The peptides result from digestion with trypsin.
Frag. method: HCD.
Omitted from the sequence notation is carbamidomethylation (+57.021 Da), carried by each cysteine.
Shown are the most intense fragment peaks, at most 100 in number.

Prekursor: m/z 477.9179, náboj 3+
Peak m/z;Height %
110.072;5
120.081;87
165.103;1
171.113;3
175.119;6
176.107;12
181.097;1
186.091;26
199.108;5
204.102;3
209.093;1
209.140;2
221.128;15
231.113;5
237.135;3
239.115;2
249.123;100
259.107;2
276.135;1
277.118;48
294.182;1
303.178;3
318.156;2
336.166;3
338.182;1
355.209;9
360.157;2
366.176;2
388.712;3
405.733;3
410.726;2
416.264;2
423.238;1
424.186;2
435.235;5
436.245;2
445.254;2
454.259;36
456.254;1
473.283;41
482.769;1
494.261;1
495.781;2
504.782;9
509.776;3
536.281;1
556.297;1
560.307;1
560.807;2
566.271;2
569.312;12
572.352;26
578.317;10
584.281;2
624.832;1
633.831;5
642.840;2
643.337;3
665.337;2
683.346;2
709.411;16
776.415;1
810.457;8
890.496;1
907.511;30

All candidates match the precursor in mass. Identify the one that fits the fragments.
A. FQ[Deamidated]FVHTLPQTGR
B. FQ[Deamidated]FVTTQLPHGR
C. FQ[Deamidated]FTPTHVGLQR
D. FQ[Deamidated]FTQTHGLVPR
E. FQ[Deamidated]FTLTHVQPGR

Answer: C, FQ[Deamidated]FTPTHVGLQR.

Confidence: 0.99
Matched peaks:
249.12 a2
120.08 F immonium
277.12 b2
473.28 y4
454.26 y8^2
907.51 y8
572.35 y5
709.41 y6
569.31 y10-18^2
578.32 y10^2
504.78 y9^2
355.21 y6^2
810.46 y7
175.12 y1
110.07 H immonium
633.83 y11-18^2
199.11 int. TP
435.24 int. PTHV
336.17 int. PTH
643.34 y11^2 isotope
303.18 y2
171.11 int. GL
237.14 int. HV
405.73 y7^2
259.11 b2-18
445.25 y8-18^2
642.84 y11^2
318.16 int. PTH-18
416.26 y3
424.19 b3
209.14 int. HV-28
239.12 int. TH
495.78 y9-18^2
181.10 int. TP-18
456.25 y4-17
338.18 int. THV